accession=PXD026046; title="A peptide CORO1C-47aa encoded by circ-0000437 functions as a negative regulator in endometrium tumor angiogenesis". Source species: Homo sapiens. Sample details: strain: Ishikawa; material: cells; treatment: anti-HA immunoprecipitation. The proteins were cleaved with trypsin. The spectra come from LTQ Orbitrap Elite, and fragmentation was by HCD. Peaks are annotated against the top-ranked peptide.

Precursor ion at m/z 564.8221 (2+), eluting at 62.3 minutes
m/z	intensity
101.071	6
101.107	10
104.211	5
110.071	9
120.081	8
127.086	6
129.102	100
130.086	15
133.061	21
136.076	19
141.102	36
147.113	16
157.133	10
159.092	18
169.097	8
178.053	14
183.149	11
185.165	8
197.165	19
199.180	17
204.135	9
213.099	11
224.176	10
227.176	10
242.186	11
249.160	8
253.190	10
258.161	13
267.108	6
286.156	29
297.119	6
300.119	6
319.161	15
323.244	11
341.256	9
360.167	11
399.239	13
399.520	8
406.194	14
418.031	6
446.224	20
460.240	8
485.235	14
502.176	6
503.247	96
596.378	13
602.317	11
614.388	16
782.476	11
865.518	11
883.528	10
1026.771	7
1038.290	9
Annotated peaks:
y1 147.113
y2 319.161
y3 406.194
y4 503.247
y5 602.317
b2 242.186
b3 341.256
y1-H2O 129.102
y1-NH3 130.086
y4-H2O 485.235
b2-H2O 224.176
b3-H2O 323.244
a1 101.107
int LVW 399.239
immonium W 159.092
Call: KLVWVPSD[Carbamidomethyl]K, likely, 75%; else another sequence or form, long shot, 25%